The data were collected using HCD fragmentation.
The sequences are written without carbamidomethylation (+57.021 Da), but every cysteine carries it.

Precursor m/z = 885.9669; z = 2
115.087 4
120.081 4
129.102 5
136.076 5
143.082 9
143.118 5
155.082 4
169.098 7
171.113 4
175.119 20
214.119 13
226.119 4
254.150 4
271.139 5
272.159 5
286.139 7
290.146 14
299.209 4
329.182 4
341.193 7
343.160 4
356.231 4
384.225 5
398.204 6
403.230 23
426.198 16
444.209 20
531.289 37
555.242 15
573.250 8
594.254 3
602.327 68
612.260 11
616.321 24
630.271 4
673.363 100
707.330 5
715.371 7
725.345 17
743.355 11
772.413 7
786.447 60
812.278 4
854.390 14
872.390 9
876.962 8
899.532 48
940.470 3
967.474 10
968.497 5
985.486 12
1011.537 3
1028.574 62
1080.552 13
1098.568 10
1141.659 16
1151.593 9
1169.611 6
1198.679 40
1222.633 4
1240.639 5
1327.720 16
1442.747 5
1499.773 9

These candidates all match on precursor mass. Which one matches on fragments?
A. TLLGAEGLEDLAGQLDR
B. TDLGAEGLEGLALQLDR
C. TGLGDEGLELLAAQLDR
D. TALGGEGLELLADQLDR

Answer: C

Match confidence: 99%
Identified fragments: 115.087 internal-AA-CO | 143.082 internal-AA | 143.118 internal-GL-CO | 171.113 internal-GL | 175.119 y1 | 254.150 b3-H2O | 271.139 internal-AAQ | 272.159 b3 | 286.139 internal-LGD | 290.146 y2 | 329.182 b4 | 343.160 internal-GLGD | 384.225 internal-LAAQ | 403.230 y3 | 426.198 b5-H2O | 444.209 b5 | 531.289 y4 | 555.242 b6-H2O | 573.250 b6 | 602.327 y5 | 612.260 b7-H2O | 630.271 b7 | 673.363 y6 | 725.345 b8-H2O | 743.355 b8 | 786.447 y7 | 854.390 b9-H2O | 876.962 precursor-H2O++ | 899.532 y8 | 967.474 b10-H2O | 985.486 b10 | 1028.574 y9 | 1080.552 b11-H2O | 1098.568 b11 | 1141.659 y10 | 1151.593 b12-H2O | 1169.611 b12 | 1198.679 y11 | 1222.633 b13-H2O | 1240.639 b13 | 1327.720 y12 | 1442.747 y13 | 1499.773 y14